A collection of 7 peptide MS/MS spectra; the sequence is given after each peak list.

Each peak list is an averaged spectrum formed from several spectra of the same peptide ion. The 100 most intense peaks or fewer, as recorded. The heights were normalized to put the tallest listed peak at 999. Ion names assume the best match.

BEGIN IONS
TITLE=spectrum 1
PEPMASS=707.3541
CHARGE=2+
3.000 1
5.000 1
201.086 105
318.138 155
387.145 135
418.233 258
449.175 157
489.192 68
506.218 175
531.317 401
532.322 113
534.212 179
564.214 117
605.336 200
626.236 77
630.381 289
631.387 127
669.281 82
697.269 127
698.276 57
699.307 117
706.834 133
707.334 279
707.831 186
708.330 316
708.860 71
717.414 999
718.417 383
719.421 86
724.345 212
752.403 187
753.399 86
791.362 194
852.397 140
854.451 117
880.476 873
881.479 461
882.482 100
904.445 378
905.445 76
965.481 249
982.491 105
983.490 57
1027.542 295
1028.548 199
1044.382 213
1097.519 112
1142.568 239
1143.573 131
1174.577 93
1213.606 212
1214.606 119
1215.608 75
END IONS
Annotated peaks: {"418.233": "y4+", "531.317": "y5+ +L", "630.381": "y6+ +V", "717.414": "y7+ +S", "880.476": "y8+ +Y", "1027.542": "y9+ +F", "1142.568": "y10+ +D", "1213.606": "y11+ +A", "201.086": "b2+ +AE", "387.145": "b4+ +AD", "534.212": "b5+ +F", "697.269": "b6+ +Y", "506.218": "a5+", "669.281": "a6+", "707.334": "precursor++", "532.322": "y5+ isotope", "631.387": "y6+ isotope", "698.276": "b6+ isotope", "707.831": "precursor++ isotope", "708.330": "precursor++ 2nd isotope", "718.417": "y7+ isotope", "719.421": "y7+ 2nd isotope", "881.479": "y8+ isotope", "882.482": "y8+ 2nd isotope", "1028.548": "y9+ isotope", "1143.573": "y10+ isotope", "1214.606": "y11+ isotope", "1215.608": "y11+ 2nd isotope"}
Candidate peptides:
1) AEADFYSVLGVSR [99%]
Elemental formula: C63H96N16O21; Theoretical neutral mass: 1412.6936 Da

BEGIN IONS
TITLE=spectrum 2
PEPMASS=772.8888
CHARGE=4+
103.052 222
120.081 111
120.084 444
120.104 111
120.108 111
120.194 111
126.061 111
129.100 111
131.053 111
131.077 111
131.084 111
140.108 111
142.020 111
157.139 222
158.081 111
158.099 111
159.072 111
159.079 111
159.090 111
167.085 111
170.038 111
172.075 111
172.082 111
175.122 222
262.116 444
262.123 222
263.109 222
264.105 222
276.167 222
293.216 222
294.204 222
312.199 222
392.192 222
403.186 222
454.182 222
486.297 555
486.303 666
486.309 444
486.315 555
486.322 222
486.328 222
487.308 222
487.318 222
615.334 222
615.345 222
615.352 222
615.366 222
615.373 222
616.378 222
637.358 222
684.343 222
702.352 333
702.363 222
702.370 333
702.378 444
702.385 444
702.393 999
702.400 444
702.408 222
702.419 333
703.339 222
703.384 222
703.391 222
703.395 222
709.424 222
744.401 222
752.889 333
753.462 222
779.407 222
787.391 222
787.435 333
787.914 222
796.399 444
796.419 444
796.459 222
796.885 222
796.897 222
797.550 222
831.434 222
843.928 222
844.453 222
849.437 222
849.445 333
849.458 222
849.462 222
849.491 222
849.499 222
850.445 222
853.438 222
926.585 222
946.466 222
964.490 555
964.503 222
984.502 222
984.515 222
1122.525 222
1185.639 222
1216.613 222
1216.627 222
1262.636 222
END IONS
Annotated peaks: {"175.122": "y1+ +R", "276.167": "y2+ +T", "486.303": "y4+ +PL", "615.345": "y5+ +E", "702.378": "y6+ +S", "849.445": "y7+ +F", "964.490": "y8+ +D", "1122.525": "y10+ +GT", "779.407": "b7+", "1262.636": "b11+", "752.889": "b13++ +IE", "796.419": "b14++ +S", "796.399": "b21+++", "158.099": "y1-NH3+", "684.343": "y6-H2O+", "831.434": "y7-H2O+", "946.466": "y8-H2O+", "744.401": "b13-NH3++", "787.391": "b14-H2O++", "787.914": "b14-NH3++", "843.928": "b15-H2O++", "844.453": "b15-NH3++", "157.139": "a2+", "120.081": "imm(F)"}
Candidate peptides:
1) ALSNQHQVRVEIESLFDGTDFSEPLTR [90%]
Elemental formula: C134H210N38O46; Theoretical neutral mass: 3087.5261 Da

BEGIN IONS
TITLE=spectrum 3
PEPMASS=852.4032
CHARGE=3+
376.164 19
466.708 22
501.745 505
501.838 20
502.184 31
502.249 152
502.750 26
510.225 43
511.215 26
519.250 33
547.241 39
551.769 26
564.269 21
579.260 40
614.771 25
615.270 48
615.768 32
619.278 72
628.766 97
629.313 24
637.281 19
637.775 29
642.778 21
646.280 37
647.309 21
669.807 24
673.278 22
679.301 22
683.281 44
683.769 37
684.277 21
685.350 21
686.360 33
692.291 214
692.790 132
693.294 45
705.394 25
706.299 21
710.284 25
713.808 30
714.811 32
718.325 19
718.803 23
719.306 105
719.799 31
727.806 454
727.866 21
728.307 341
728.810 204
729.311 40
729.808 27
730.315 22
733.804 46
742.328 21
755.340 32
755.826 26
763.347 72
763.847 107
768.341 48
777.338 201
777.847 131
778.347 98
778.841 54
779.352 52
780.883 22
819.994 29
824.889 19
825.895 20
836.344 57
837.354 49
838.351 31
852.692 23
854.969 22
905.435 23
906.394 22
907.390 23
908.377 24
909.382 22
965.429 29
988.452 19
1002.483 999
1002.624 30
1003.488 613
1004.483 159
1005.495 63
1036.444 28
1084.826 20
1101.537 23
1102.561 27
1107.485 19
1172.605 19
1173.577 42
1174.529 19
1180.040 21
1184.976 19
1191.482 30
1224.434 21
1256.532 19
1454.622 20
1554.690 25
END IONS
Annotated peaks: {"685.350": "y7+", "905.435": "y9+ +GY", "1002.483": "y10+ +P", "501.745": "y10++", "1101.537": "y11+ +V", "1172.605": "y12+ +A", "824.889": "y16++", "510.225": "b5+", "673.278": "b6+ +Y", "836.344": "b7+ +Y", "907.390": "b8+ +A", "692.291": "b12++", "1454.622": "b13+ +A", "727.806": "b13++", "777.338": "b14++ +V", "825.895": "b15++ +P", "619.278": "b11-H2O++", "683.281": "b12-H2O++", "683.769": "b12-NH3++", "718.803": "b13-H2O++", "719.306": "b13-NH3++", "768.341": "b14-H2O++", "502.249": "y10++ isotope", "502.750": "y10++ 2nd isotope", "684.277": "b12-NH3++ isotope", "692.790": "b12++ isotope", "693.294": "b12++ 2nd isotope", "719.799": "b13-NH3++ isotope", "728.307": "b13++ isotope", "728.810": "b13++ 2nd isotope", "729.311": "b13++ 3rd isotope", "777.847": "b14++ isotope", "778.347": "b14++ 2nd isotope", "778.841": "b14++ 3rd isotope", "837.354": "b7+ isotope", "838.351": "b7+ 2nd isotope", "1003.488": "y10+ isotope", "1004.483": "y10+ 2nd isotope", "1005.495": "y10+ 3rd isotope"}
Candidate peptides:
1) AHAETYYAQGYQAVPGYGPVAEGR [90%]
Elemental formula: C115H163N31O36; Theoretical neutral mass: 2554.1877 Da

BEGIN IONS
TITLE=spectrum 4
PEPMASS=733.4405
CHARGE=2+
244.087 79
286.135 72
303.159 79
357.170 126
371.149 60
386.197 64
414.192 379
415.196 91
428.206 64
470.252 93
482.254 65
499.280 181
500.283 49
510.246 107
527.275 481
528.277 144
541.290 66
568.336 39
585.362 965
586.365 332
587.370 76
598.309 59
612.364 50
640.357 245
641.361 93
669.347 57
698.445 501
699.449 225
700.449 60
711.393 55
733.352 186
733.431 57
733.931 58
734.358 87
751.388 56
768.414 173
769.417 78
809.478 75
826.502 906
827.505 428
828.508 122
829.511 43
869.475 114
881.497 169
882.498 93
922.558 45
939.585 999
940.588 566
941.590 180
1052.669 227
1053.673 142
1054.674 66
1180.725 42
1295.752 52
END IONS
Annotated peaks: {"585.362": "y5+", "698.445": "y6+ +I", "826.502": "y7+ +Q", "939.585": "y8+ +I", "1052.669": "y9+ +I", "1180.725": "y10+ +Q", "1295.752": "y11+ +D", "286.135": "b3+ +AVD", "414.192": "b4+ +Q", "527.275": "b5+ +I", "640.357": "b6+ +I", "768.414": "b7+ +Q", "881.497": "b8+ +I", "568.336": "y5-NH3+", "809.478": "y7-NH3+", "922.558": "y8-NH3+", "510.246": "b5-NH3+", "751.388": "b7-NH3+", "386.197": "a4+", "499.280": "a5+", "612.364": "a6+", "733.431": "precursor++", "244.087": "internal DQ", "357.170": "internal DQI", "470.252": "internal DQII", "415.196": "b4+ isotope", "500.283": "a5+ isotope", "528.277": "b5+ isotope", "586.365": "y5+ isotope", "587.370": "y5+ 2nd isotope", "641.361": "b6+ isotope", "699.449": "y6+ isotope", "700.449": "y6+ 2nd isotope", "733.931": "precursor++ isotope", "769.417": "b7+ isotope", "827.505": "y7+ isotope", "828.508": "y7+ 2nd isotope", "829.511": "y7+ 3rd isotope", "882.498": "b8+ isotope", "940.588": "y8+ isotope", "941.590": "y8+ 2nd isotope", "1053.673": "y9+ isotope", "1054.674": "y9+ 2nd isotope"}
Candidate peptides:
1) AVDQIIQIPTVLR [99%]
Elemental formula: C66H116N18O19; Theoretical neutral mass: 1464.8664 Da

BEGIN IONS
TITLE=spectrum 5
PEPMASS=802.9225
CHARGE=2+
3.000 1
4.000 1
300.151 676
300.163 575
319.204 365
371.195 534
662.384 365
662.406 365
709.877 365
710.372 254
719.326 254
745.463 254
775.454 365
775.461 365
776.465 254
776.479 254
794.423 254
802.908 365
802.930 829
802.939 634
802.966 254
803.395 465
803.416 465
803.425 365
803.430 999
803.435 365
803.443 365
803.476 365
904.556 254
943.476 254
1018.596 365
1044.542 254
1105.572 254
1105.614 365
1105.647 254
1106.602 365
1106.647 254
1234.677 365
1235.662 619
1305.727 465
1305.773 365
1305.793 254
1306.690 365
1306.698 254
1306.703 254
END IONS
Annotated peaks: {"319.204": "y3+ +TAK", "662.384": "y6+ +TLE", "775.454": "y7+ +I", "1018.596": "y9+ +DK", "1105.614": "y10+ +S", "1234.677": "y11+ +E", "1305.727": "y12+ +A", "709.877": "y13++ +L", "300.151": "b3+ +DAL", "371.195": "b4+ +A", "943.476": "b9+", "1044.542": "b10+ +T", "794.423": "precursor-NH3++", "802.930": "precursor++", "710.372": "y13++ isotope", "776.465": "y7+ isotope", "1106.602": "y10+ isotope"}
Candidate peptides:
1) DALAESDKITLETAK [99%]
Elemental formula: C68H117N17O27; Theoretical neutral mass: 1603.8305 Da; Taxon: Zea mays

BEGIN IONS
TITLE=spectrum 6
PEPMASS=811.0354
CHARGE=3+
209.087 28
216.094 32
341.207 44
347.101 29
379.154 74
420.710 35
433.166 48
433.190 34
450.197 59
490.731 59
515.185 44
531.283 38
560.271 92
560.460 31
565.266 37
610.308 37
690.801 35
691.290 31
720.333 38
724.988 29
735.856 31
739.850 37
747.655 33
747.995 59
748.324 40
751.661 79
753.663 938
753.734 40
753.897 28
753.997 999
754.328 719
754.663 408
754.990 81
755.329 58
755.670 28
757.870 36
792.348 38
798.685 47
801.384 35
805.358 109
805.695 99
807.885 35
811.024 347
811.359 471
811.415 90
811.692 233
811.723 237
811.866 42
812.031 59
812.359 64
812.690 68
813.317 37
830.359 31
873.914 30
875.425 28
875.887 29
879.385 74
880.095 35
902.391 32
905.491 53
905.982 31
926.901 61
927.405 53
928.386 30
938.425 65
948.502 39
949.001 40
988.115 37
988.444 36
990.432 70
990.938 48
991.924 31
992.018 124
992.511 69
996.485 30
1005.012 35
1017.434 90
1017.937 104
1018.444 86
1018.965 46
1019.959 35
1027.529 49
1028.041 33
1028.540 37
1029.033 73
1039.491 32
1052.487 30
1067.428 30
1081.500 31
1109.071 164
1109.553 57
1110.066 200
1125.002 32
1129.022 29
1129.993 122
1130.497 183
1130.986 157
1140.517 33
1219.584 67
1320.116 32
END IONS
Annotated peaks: {"560.271": "y5+", "879.385": "y8+ +GFD", "565.266": "y10++ +HL", "1017.434": "y17++", "1129.993": "y19++ +PQ", "753.663": "y19+++", "805.358": "b14++", "811.024": "precursor+++", "753.997": "y19+++ isotope", "754.328": "y19+++ 2nd isotope", "754.663": "y19+++ 3rd isotope", "811.359": "precursor+++ isotope", "811.692": "precursor+++ 2nd isotope", "812.031": "precursor+++ 3rd isotope", "1017.937": "y17++ isotope", "1018.444": "y17++ 2nd isotope", "1130.497": "y19++ isotope", "1130.986": "y19++ 2nd isotope"}
Candidate peptides:
1) ATPQC(+57.02)ESFMHLHLGFDAENAR [90%]
Elemental formula: C104H155N31O33S2; Theoretical neutral mass: 2430.0845 Da

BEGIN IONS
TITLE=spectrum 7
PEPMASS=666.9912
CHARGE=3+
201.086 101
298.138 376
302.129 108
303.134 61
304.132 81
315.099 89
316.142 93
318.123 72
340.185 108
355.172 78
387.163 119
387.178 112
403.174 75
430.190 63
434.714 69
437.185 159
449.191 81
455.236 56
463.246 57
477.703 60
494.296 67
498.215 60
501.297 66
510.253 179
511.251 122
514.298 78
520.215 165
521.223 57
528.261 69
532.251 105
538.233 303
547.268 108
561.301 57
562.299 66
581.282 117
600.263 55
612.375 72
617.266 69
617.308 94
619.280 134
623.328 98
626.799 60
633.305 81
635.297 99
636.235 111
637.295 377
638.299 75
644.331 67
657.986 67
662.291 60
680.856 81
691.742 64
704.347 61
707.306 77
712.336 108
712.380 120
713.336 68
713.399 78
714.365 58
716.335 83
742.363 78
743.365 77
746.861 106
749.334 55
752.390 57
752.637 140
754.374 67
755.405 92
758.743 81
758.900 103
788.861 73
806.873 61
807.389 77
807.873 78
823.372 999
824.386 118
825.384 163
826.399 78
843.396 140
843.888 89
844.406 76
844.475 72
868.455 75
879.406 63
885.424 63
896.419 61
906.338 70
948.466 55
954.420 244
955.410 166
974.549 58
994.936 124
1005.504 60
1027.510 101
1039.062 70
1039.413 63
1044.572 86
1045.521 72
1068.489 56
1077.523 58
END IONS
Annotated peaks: {"437.185": "y4+", "538.233": "y5+ +T", "637.295": "y6+ +V", "823.372": "y7+ +W", "954.420": "y8+ +M", "477.703": "y8++", "635.297": "y11++ +TTI", "742.363": "y13++ +TL", "806.873": "y14++ +E", "316.142": "b3+ +DSL", "387.178": "b4+ +A", "617.266": "b6+ +ET", "1045.521": "b10+", "520.215": "y5-H2O+", "619.280": "y6-H2O+", "403.174": "y7-H2O++", "298.138": "b3-H2O+", "498.215": "b5-H2O+", "712.336": "b7-H2O+", "1027.510": "b10-H2O+", "302.129": "internal AET", "532.251": "internal TIMW", "521.223": "y5-H2O+ isotope", "638.299": "y6+ isotope", "713.336": "b7-H2O+ isotope", "807.389": "y14++ isotope", "824.386": "y7+ isotope", "955.410": "y8+ isotope"}
Candidate peptides:
1) DSLAETLTTIMWVTSGHH [99%]
Elemental formula: C87H135N23O29S; Theoretical neutral mass: 1997.9517 Da

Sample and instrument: The sample was obtained from Zea mays. Ions fragmented via CID.